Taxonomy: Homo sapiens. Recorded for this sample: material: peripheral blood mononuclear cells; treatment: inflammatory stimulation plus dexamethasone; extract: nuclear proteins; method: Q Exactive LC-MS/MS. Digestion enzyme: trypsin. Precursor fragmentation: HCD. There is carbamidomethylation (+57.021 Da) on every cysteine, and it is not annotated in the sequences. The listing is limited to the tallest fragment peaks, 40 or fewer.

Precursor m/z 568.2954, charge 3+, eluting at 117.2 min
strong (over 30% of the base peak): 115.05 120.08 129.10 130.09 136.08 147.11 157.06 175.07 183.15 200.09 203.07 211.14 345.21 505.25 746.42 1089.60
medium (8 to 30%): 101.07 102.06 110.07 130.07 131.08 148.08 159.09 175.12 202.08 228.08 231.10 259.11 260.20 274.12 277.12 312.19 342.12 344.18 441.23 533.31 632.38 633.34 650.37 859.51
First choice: SDSNPLTEILKCPTK (very high, 99%)
Mods: only the fixed ones | Matched intensity: 44% | Cleavages seen: 9 of 14 | Protein's organism: Homo sapiens
Explained peaks:
102.06 immonium E
129.10 y1-H2O+
130.09 y1-NH3+
147.11 y1+
175.07 a2+
203.07 b2+
312.19 int. PLT
344.18 int. LTE
345.21 y3+
441.23 int. PLTE
505.25 y4+
633.34 y5+
650.37 y11++
746.42 y6+
859.51 y7+
1089.60 y9+